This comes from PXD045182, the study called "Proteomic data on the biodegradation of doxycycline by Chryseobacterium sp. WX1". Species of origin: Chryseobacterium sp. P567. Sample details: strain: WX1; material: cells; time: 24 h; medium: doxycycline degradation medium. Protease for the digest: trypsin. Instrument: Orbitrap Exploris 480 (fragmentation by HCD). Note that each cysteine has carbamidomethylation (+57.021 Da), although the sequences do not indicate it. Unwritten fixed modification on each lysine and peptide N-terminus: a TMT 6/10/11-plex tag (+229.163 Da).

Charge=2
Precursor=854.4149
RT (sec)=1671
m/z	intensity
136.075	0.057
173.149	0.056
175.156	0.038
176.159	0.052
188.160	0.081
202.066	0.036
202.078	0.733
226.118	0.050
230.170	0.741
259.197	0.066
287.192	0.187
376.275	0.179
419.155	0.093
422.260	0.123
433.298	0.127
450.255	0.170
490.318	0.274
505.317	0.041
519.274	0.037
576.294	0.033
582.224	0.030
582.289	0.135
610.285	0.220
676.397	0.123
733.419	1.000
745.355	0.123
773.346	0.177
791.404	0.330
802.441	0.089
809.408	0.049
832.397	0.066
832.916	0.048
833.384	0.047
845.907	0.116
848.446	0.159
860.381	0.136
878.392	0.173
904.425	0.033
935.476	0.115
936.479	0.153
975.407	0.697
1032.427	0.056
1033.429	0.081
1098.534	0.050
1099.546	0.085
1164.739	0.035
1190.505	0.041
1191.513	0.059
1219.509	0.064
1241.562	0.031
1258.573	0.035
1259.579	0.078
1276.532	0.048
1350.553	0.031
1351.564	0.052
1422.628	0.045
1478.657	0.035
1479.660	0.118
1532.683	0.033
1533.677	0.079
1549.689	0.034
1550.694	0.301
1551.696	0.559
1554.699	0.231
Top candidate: GYCYSN(+0.98)GWGGK (99%)
Modified residues: deamidation on N6 | Monoisotopic mass: 1706.8128 Da | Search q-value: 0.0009 | Residues the ladder does not order: none
Peak identities: 136.075 -> Imm-Y, 230.170 -> whole tag, 259.197 -> a(1), 287.192 -> b(1), 376.275 -> y(1), 422.260 -> a(2), 433.298 -> y(2), 450.255 -> b(2), 490.318 -> y(3), 582.289 -> a(3), 610.285 -> b(3), 676.397 -> y(4), 733.419 -> y(5), 745.355 -> a(4), 773.346 -> b(4), 845.907 -> precursor-NH3 2+, 848.446 -> y(6), 860.381 -> b(5), 935.476 -> y(7), 975.407 -> b(6), 1032.427 -> b(7), 1098.534 -> y(8), 1258.573 -> y(9)